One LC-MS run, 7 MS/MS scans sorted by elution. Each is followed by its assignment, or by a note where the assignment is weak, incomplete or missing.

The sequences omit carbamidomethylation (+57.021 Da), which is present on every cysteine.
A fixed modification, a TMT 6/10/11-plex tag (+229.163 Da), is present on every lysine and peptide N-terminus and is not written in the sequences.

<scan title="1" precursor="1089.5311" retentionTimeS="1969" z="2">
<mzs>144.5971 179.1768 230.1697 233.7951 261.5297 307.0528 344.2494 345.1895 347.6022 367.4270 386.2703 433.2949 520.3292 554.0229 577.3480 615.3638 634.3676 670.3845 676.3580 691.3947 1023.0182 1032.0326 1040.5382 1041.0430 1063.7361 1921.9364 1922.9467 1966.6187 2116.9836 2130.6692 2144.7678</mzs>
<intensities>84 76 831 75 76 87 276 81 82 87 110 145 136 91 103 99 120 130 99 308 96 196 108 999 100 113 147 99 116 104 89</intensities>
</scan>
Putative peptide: RTNS[+79.9663]TGGSSGSSVGGGSGK - long shot or RT[+79.9663]NSTGGSSGSSVGGGSGK - long shot or RTNSTGGS[+79.9663]SGSSVGGGSGK - long shot or RTNSTGGSS[+79.9663]GSSVGGGSGK - long shot
The peaks do not settle the modification site.
Assignments, taking the likeliest candidate:
230.17  whole tag
691.39  y_6
433.29  y_2
520.33  y_3
670.38  b_4-H3PO4
634.37  y_5
386.27  b_1
1040.54  p-H3PO4++
577.35  y_4

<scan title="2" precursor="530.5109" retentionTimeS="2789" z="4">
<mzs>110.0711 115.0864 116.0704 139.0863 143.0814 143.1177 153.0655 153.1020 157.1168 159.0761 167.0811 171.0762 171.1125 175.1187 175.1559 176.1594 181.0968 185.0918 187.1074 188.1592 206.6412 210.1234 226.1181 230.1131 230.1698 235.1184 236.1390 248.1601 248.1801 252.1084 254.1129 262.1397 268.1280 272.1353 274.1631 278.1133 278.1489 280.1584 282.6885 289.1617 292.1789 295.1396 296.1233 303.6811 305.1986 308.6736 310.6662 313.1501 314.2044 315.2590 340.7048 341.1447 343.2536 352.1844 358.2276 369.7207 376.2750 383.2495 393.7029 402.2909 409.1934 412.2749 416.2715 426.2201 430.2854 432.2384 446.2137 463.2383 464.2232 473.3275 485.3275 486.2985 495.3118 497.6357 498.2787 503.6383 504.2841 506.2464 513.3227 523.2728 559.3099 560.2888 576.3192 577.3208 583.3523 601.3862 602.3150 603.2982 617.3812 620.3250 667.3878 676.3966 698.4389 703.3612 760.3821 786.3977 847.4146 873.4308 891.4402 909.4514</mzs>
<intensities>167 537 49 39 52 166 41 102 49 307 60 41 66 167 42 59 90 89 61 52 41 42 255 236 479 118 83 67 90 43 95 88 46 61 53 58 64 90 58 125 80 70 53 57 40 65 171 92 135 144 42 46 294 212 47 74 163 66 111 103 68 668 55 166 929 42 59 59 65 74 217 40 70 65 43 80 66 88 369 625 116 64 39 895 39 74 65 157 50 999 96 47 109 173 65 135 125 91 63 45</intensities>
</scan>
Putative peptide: LSM[+15.9949]PQSAAVSTT[+79.9663]PPHNR - very likely or LSM[+15.9949]PQS[+79.9663]AAVSTTPPHNR - long shot
The peaks do not settle the modification site.
Assignments, taking the likeliest candidate:
620.33  y_5
430.29  b_2
577.32  b_3
412.27  b_2-H2O
523.27  y_4
115.09  internal AA-CO
230.17  whole tag
513.32  b_3-CH4SO
159.08  internal SA
343.25  b_1
226.12  internal PQ
230.11  internal SAA
352.18  y_6-H3PO4++
703.36  y_6-H3PO4
310.67  y_5++
175.12  y_1
110.07  immonium H
426.22  y_3
143.12  internal AV-CO
603.30  y_5-NH3
315.26  a_1
289.16  y_2
235.12  internal PH
559.31  b_3-H2O
402.29  a_2
313.15  internal PQS
262.14  y_4++
506.25  y_4-NH3
295.14  internal PQS-H2O
409.19  y_3-NH3
171.11  internal AV
891.44  y_8-H3PO4
272.14  y_2-NH3
187.11  internal VS
446.21  internal PPHN
143.08  internal AA
252.11  internal HN

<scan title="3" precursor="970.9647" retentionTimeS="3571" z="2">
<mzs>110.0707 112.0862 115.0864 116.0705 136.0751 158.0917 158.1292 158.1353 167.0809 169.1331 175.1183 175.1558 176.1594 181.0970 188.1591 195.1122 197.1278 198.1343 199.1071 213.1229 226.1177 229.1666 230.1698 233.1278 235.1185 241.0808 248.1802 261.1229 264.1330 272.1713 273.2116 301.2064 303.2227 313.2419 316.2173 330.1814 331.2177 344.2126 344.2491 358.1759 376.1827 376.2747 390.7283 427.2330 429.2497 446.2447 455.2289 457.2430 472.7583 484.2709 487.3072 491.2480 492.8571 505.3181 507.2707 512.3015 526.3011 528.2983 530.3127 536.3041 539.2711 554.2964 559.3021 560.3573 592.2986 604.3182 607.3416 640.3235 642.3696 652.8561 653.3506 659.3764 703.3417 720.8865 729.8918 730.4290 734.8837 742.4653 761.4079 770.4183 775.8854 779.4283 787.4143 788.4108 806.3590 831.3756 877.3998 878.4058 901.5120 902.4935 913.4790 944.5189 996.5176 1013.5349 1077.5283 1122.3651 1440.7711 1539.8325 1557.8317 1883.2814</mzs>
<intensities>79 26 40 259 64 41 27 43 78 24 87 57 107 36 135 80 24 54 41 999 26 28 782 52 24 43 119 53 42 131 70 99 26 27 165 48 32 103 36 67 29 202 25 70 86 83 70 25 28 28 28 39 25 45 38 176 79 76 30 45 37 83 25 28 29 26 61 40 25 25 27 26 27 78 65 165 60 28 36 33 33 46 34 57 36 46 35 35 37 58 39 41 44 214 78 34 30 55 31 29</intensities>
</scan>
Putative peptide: NM[+15.9949]TPYRS[+79.9663]PPPYVPP - very likely
Assignments:
213.12  y_2
230.17  whole tag
116.07  y_1
316.22  a_1
344.21  b_1
554.30  internal PPPYV
195.11  y_2-H2O
1077.53  b_7-H3PO4
528.30  b_3-CH4SO
455.23  internal PPPY
358.18  internal PPY
136.08  immonium Y
788.41  b_5-CH4SO
944.52  b_6-CH4SO
491.25  b_2
539.27  b_7-H3PO4++
806.36  b_11-H2O++
592.30  b_3
112.09  immonium R-NH3
457.24  y_4-H2O

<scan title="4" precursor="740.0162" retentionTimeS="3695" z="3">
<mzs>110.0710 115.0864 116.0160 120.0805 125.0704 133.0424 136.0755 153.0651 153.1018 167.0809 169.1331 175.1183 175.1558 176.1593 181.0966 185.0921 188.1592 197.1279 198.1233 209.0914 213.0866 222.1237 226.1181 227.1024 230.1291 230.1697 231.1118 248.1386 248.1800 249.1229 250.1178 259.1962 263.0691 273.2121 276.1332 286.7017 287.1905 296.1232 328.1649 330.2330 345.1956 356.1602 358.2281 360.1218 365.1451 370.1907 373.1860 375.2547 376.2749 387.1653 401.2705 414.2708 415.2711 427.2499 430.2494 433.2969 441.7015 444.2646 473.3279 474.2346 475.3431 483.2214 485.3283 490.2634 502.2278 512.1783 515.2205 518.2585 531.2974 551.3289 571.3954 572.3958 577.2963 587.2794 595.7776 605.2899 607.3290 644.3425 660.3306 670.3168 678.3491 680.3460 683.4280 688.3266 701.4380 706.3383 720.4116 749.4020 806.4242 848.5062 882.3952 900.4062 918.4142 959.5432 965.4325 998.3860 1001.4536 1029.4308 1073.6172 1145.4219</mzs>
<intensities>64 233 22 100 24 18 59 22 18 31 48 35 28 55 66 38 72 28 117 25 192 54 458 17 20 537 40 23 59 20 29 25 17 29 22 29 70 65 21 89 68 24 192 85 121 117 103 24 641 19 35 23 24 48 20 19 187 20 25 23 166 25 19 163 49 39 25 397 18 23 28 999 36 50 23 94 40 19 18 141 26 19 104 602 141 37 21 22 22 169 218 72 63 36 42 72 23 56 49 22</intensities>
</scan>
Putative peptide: GACST[+79.9663]PDM[+15.9949]PQFEPVK - near certain
Assignments:
572.40  y_3
376.27  y_1
688.33  b_5-H3PO4
230.17  whole tag
226.12  internal PQ
518.26  b_3
213.09  internal PD
358.23  b_2
848.51  y_5
475.34  y_2
490.26  a_3
701.44  y_4
198.12  internal PQ-CO
683.43  y_4-H2O
373.19  internal PQF
120.08  immonium F
605.29  b_4
330.23  a_2
360.12  internal PDM[+15.9949]
900.41  b_7-H3PO4
998.39  b_7
287.19  b_1
587.28  b_4-H2O
1073.62  y_7
502.23  internal PQFE
169.13  internal PV-CO
185.09  internal PD-CO
577.30  a_4
959.54  y_6-NH3
286.70  y_3++
197.13  internal PV
209.09  internal EP-H2O
259.20  a_1
248.14  internal QF-CO
1145.42  b_8
276.13  internal QF
133.04  immonium C(cam)
227.10  internal EP
263.07  internal DM[+15.9949]

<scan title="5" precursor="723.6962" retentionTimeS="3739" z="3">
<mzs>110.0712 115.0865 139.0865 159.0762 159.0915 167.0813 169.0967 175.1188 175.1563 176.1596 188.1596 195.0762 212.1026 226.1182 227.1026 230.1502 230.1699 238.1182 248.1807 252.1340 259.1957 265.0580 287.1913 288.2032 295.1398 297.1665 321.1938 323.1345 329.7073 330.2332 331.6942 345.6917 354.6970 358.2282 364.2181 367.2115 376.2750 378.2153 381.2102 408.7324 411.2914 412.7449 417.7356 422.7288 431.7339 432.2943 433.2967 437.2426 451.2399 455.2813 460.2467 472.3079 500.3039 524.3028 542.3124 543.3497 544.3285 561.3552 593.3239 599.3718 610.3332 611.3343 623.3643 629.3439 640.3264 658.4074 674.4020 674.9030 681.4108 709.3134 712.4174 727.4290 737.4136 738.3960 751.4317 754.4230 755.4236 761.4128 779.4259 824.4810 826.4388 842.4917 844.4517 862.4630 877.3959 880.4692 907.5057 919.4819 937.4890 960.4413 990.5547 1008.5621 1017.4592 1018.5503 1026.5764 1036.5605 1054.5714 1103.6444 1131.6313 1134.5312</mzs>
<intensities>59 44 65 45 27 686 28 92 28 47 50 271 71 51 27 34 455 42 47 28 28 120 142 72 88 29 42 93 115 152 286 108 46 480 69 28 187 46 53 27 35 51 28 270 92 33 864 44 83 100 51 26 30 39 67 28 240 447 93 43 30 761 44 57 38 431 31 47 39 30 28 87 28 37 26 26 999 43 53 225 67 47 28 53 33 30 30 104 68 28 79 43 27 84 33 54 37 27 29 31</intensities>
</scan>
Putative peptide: GAPSS[+79.9663]PATGVLPS[+79.9663]PQGK - near certain
Assignments:
433.30  y_2
611.33  b_5-H3PO4
358.23  b_2
230.17  whole tag
561.36  y_3
658.41  y_4
544.33  y_3-NH3
824.48  y_6-H3PO4
376.28  y_1
330.23  a_2
287.19  b_1
265.06  internal S[+79.9663]P
329.71  y_4++
455.28  b_3
727.43  y_5-H3PO4
364.22  y_5-H3PO4++
937.49  b_9-H3PO4
542.31  b_4
1036.56  b_10-H3PO4
779.43  b_7-H3PO4
412.74  y_6-H3PO4++
226.12  internal PQ
159.08  internal TG
321.19  y_4-NH3++
524.30  b_4-H2O
877.40  b_7
1134.53  b_10
880.47  b_8-H3PO4
709.31  b_5
259.20  a_1
169.10  internal AP
960.44  b_8-H2O
1017.46  b_9-H2O

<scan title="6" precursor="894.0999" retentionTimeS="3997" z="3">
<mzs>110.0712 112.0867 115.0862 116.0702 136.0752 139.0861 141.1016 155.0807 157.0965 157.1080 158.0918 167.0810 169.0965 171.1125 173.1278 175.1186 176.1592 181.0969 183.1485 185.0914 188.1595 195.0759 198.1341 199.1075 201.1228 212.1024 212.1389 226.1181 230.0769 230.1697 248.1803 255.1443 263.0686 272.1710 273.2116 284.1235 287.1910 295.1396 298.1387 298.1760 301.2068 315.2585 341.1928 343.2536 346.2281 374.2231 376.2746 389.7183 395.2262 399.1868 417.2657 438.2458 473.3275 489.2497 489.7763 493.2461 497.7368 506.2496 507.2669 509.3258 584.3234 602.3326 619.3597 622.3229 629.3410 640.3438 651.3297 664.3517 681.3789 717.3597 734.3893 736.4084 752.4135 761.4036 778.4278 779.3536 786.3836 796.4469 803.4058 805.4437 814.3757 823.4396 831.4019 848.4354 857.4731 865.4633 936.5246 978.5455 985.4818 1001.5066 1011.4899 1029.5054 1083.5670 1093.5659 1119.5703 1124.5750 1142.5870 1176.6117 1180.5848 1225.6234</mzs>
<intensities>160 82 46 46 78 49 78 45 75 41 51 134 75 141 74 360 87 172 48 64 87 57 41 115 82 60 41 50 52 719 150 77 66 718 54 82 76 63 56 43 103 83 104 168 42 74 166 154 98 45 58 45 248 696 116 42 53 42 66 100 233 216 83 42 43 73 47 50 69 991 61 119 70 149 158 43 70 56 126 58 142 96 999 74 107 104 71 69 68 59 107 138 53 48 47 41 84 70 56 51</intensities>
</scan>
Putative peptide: GSDIDNPTLTVM[+15.9949]DISPPSRS[+79.9663]PR - near certain
Assignments:
831.40  b_6
717.36  b_5
230.17  whole tag
272.17  y_2
489.25  b_3
175.12  y_1
584.32  b_4-H2O
602.33  b_4
181.10  internal PT-H2O
778.43  y_7-H3PO4
389.72  y_7-H3PO4++
814.38  b_6-NH3
171.11  internal PT-CO
1029.51  b_8
167.08  internal SP-H2O
803.41  a_6
489.78  y_9-H3PO4++
199.11  internal PT
1011.49  b_8-H2O
341.19  y_3-H3PO4
865.46  y_8-H3PO4
395.23  internal ISPP
1142.59  b_9
201.12  internal TV
112.09  immonium R-NH3
255.14  y_2-NH3
287.19  b_1
157.10  internal SP-CO
173.13  internal TV-CO
374.22  b_2
681.38  y_6-H3PO4
978.55  y_9-H3PO4
263.07  internal M[+15.9949]D
185.09  internal SP
212.10  internal NP
1001.51  a_8
298.14  y_4++
230.08  internal DN
158.09  y_1-NH3
1225.62  b_10-H2O
1093.57  y_10-H3PO4
438.25  internal PPSR
779.35  y_6
298.18  internal ISP
346.23  a_2
1124.58  b_9-H2O
157.11  y_1-H2O

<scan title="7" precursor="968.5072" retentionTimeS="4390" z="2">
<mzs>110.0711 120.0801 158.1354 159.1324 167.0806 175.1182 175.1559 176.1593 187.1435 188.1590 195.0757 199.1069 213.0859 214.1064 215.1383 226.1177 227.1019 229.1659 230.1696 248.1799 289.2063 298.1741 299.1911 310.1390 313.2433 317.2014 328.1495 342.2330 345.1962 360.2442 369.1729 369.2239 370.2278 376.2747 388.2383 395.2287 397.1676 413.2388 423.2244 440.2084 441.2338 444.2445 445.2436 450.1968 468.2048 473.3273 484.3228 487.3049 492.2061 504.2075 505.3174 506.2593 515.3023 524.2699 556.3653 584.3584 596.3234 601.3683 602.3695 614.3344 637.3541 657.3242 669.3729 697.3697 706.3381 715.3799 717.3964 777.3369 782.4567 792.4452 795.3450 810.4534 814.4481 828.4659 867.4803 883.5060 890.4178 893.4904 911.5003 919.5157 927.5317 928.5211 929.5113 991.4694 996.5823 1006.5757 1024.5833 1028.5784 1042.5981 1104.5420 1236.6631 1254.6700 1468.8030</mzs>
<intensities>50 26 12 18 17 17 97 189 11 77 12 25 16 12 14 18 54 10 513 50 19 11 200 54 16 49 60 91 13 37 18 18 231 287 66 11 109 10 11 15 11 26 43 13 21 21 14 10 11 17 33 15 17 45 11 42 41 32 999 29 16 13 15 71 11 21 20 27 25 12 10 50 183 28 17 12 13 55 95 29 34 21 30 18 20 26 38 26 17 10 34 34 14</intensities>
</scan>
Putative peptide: S[+79.9663]APETLTLPDPEK - near certain
Assignments:
602.37  y_3
230.17  whole tag
376.27  y_1
370.23  b_2-H3PO4
814.45  y_5
397.17  b_1
911.50  b_7-H3PO4
697.37  b_5-H3PO4
328.15  internal PET
227.10  internal PE
310.14  internal PDP
810.45  b_6-H3PO4
584.36  y_3-H2O
596.32  b_4-H3PO4
1024.58  b_8-H3PO4
1236.66  b_10-H3PO4
927.53  y_6
505.32  y_2
919.52  p-H3PO4++
777.34  b_5-H2O
1028.58  y_7
199.11  internal PE-CO
468.20  b_2
717.40  y_4
991.47  b_7-H2O
369.17  a_1
213.09  internal PD
440.21  a_2
215.14  internal TL
1468.80  y_11
890.42  b_6-H2O
450.20  b_2-H2O
441.23  internal PETL
187.14  internal TL-CO
423.22  internal LPDP
1104.54  b_8-H2O
487.30  y_2-H2O
795.35  b_5

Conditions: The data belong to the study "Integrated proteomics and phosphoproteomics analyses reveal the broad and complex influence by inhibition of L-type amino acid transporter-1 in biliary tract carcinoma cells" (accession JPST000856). Organism(s): Homo sapiens. Digestion protease: trypsin. MS/MS acquired on Q Exactive.